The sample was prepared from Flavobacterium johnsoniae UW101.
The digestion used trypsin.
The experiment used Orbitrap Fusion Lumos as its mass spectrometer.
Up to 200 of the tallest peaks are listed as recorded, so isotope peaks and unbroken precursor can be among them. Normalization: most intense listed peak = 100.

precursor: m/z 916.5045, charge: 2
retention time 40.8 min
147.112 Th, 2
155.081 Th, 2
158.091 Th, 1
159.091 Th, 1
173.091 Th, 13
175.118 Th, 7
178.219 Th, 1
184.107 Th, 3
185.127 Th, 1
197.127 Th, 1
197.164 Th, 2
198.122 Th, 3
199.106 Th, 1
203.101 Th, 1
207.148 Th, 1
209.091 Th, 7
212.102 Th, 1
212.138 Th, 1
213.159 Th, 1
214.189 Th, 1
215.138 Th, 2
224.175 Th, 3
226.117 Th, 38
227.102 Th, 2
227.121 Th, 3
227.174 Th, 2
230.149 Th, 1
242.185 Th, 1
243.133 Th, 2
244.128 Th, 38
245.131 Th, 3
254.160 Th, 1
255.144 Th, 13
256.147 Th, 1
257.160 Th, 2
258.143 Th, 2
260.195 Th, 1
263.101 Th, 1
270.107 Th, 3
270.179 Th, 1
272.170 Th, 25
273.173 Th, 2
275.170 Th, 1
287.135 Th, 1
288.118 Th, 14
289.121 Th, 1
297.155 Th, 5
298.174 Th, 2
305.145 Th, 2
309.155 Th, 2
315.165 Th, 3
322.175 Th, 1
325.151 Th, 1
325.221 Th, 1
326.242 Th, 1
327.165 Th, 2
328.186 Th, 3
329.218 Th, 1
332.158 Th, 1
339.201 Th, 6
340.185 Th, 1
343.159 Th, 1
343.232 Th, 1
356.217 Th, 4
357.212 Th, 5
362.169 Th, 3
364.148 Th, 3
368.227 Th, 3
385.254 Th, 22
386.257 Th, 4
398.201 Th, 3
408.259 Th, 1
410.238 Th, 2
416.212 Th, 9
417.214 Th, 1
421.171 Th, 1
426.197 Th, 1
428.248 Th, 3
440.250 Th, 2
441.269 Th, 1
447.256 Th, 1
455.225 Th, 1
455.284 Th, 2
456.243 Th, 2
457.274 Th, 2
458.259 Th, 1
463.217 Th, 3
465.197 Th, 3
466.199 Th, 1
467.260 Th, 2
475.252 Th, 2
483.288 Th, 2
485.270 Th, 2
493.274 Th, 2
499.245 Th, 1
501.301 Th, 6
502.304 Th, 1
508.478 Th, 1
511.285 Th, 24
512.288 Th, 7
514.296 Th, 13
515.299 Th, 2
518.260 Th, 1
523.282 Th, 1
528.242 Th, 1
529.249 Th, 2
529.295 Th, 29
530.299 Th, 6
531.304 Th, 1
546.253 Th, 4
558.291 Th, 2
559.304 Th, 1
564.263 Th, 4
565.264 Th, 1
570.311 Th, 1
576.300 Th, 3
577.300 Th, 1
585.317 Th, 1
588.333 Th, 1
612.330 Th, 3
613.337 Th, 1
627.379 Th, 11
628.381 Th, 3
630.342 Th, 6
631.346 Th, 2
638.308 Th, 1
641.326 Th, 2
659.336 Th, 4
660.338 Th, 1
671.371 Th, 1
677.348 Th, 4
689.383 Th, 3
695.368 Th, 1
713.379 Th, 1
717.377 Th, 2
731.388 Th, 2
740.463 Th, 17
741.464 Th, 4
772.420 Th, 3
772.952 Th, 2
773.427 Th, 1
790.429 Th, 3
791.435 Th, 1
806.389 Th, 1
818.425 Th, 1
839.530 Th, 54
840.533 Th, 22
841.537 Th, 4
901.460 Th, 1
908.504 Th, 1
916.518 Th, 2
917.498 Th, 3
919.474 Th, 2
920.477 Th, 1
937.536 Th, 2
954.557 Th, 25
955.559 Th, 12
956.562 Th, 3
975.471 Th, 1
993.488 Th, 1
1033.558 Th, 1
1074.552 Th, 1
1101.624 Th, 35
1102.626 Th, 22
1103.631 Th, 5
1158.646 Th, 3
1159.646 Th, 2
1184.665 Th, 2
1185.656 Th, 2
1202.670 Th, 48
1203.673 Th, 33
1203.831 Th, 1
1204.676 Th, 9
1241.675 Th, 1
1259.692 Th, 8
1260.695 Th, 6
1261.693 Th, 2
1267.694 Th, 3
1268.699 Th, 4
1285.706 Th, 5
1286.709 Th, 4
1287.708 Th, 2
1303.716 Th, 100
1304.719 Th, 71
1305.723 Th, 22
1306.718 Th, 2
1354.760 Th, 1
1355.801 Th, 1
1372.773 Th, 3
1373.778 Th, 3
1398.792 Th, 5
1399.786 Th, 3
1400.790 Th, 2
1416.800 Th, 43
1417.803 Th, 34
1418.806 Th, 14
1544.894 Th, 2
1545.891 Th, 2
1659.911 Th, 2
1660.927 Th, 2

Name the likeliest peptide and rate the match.
#1 TADKLTTFDVLIEIPR (firm)

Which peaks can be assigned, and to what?
b2-H2O 155.081, y1-NH3 158.091, b2 173.091, y1 175.118, internal-LT-H2O 197.127, internal-TT 203.101, internal-VL 213.159, internal-KL-CO 214.189, internal-LT 215.138, internal-LI 227.174, internal-KL 242.185, internal-IE 243.133, internal-DK 244.128, internal-DK M+1 245.131, y2-H2O 254.160, y2-NH3 255.144, y2-NH3 M+1 256.147, internal-FD 263.101, b3-H2O 270.107, y2 272.170, y2 M+1 273.173, b3 288.118, b3 M+1 289.121, internal-ADK 315.165, internal-EIP-H2O 322.175, internal-KLT-H2O 325.221, internal-VLI 326.242, internal-DVL 328.186, internal-EIP 340.185, internal-KLT 343.232, internal-LIE 356.217, internal-DKL 357.212, internal-FDV 362.169, internal-TFD 364.148, y3-NH3 368.227, y3 385.254, y3 M+1 386.257, b4-H2O 398.201, b4 416.212, b4 M+1 417.214, internal-ADKL 428.248, internal-DVLI 441.269, internal-VLIE 455.284, internal-DKLT 458.259, internal-TFDV 463.217, internal-TTFD 465.197, internal-TTFD M+1 466.199, internal-FDVL 475.252, a5 501.301, a5 M+1 502.304, b5-H2O 511.285, b5-H2O M+1 512.288, y4 514.296, y4 M+1 515.299, b5 529.295, b5 M+1 530.299, b5 M+2 531.304, b6-H2O 612.330, b6-H2O M+1 613.337, y5 627.379, y5 M+1 628.381, b6 630.342, b6 M+1 631.346, b7-H2O 713.379, b7 731.388, y6 740.463, y6 M+1 741.464, y13^2+ 772.952, y7 839.530, y7 M+1 840.533, y7 M+2 841.537, y8-NH3 937.536, y8 954.557, y8 M+1 955.559, y8 M+2 956.562, b9-H2O 975.471, b9 993.488, y9 1101.624, y9 M+1 1102.626, y9 M+2 1103.631, y10-H2O 1184.665, y10 1202.670, y10 M+1 1203.673, y10 M+2 1204.676, y11-H2O 1285.706, y11-H2O M+1 1286.709, y11-H2O M+2 1287.708, y11 1303.716, y11 M+1 1304.719, y11 M+2 1305.723, y11 M+3 1306.718, y12-H2O 1398.792, y12-H2O M+1 1399.786, y12-H2O M+2 1400.790, y12 1416.800, y12 M+1 1417.803, y12 M+2 1418.806, y13 1544.894, y13 M+1 1545.891, y14 1659.911, y14 M+1 1660.927

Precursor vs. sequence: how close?
The expected m/z is 916.5118, making the error -8.0 ppm.

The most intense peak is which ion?
It is y11 at m/z 1303.716: the last 11 residues (TTFDVLIEIPR), charge 1+.